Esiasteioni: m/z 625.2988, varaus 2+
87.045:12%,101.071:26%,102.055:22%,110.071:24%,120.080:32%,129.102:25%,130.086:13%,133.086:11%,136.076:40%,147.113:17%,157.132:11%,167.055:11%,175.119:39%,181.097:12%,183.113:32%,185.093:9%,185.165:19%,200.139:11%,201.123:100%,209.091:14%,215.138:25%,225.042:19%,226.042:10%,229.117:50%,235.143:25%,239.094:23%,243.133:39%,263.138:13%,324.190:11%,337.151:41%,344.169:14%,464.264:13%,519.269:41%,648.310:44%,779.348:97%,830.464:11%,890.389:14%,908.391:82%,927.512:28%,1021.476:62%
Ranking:
1. EVLEMESAWR 99%
Modified residues: none
Formula: C54H84N14O18S
Calculated mass: 1248.5809 Da
Precursor error: +1.7 ppm
Explained intensity: 56%
Bond coverage: 6 of 9
Species: Rattus norvegicus
Stretches of unproven order: E1-V2, S7-W9
Ions assigned:
y1 +R 175.119
y4 +SAW 519.269
y5 +E 648.310
y6 +M 779.348
y7 +E 908.391
y8 +L 1021.476
b2 +EV 229.117
y2-17 344.169
y7-18 890.389
b3-18 324.190
a1 102.055
a2 201.123
LE-28 internal 215.138
LE internal 243.133

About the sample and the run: The sample is from Rattus norvegicus. Experimental condition: material: bone marrow mesenchymal stem cells (lysate); pull-down: anti-IPO7 antibody; extract: immunoprecipitate. The proteins underwent trypsin digestion. Spectra were acquired on Q Exactive. Note that fragments of known charge are reported as if singly charged.